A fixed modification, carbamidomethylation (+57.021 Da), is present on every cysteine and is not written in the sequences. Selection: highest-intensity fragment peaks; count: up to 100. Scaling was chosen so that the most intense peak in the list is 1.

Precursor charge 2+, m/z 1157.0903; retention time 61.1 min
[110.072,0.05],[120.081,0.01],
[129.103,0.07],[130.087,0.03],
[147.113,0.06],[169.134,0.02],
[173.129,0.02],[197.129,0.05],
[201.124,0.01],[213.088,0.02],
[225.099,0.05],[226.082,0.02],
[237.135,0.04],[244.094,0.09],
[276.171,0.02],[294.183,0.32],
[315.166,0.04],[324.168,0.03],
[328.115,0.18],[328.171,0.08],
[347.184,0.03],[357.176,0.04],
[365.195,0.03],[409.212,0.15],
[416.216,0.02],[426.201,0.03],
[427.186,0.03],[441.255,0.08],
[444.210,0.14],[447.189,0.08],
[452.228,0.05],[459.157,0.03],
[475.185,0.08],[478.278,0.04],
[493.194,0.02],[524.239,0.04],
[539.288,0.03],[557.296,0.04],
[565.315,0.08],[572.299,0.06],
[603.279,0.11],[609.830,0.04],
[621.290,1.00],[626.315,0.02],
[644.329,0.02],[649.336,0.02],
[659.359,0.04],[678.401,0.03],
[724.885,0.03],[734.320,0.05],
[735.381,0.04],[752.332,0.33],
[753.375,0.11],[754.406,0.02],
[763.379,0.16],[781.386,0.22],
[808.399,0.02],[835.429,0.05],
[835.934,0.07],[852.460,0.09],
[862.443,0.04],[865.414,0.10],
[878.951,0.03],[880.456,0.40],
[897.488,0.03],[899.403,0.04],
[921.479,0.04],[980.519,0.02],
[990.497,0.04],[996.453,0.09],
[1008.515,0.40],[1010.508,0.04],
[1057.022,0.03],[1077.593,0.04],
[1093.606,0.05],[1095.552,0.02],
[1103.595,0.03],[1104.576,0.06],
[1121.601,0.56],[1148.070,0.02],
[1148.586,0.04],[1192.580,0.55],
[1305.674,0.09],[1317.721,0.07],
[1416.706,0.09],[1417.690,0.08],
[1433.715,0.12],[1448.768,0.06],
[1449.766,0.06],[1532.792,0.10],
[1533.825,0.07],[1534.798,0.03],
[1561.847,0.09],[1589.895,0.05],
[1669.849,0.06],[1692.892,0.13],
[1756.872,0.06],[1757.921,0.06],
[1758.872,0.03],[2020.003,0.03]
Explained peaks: 110.072 = immonium H; 120.081 = immonium F; 129.103 = y1-H2O; 130.087 = y1-NH3; 147.113 = y1; 169.134 = int. PV-CO; 173.129 = a2; 197.129 = int. PV; 201.124 = b2; 213.088 = int. PD; 225.099 = int. SH; 226.082 = int. NE-H2O; 237.135 = int. HV; 244.094 = int. NE; 276.171 = y2-H2O; 294.183 = y2; 315.166 = b3; 324.168 = int. SHV; 328.115 = int. PDD; 328.171 = int. PVM; 357.176 = int. INE; 365.195 = int. HVQ; 409.212 = y3; 416.216 = a4; 426.201 = b4-H2O; 427.186 = b4-NH3; 441.255 = int. IPVM; 444.210 = b4; 452.228 = int. SHVQ; 459.157 = int. MPDD; 475.185 = int. PDDF; 478.278 = int. HVQI; 524.239 = y4; 539.288 = b5-H2O; 557.296 = b5; 572.299 = int. PVMLM; 603.279 = y5-H2O; 609.830 = b11²⁺; 621.290 = y5; 626.315 = b6-H2O; 644.329 = b6; 659.359 = b12²⁺; 724.885 = b13²⁺; 734.320 = y6-H2O; 752.332 = y6; 763.379 = b7-H2O; 781.386 = b7; 835.429 = y14²⁺; 835.934 = y14²⁺ 13C; 852.460 = a8; 862.443 = b8-H2O; 865.414 = y7; 878.951 = y15²⁺; 880.456 = b8; 980.519 = a9; 990.497 = b9-H2O; 996.453 = y8; 1008.515 = b9; 1010.508 = b18²⁺; 1057.022 = y18²⁺; 1093.606 = a10; 1103.595 = b10-H2O; 1104.576 = b10-NH3; 1121.601 = b10; 1148.586 = p-NH3²⁺; 1192.580 = y10; 1305.674 = y11; 1317.721 = b12; 1416.706 = y12-NH3; 1433.715 = y12; 1448.768 = b13; 1449.766 = b13 13C; 1532.792 = y13; 1561.847 = b14; 1669.849 = y14; 1692.892 = b15; 1756.872 = y15; 2020.003 = b18
First choice: SINELSHVQIPVMLMPDDFK
Estimated confidence: secure
Mods: none | Monoisotopic mass: 2312.1545 Da | Precursor mass error: +5.0 ppm | Protein: Phosphatidylinositol 5-phosphate 4-kinase type-2 alpha (PIP4K2A, P48426) | Protein positions: 48-67

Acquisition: Organism of origin: Homo sapiens. Ions fragmented via HCD.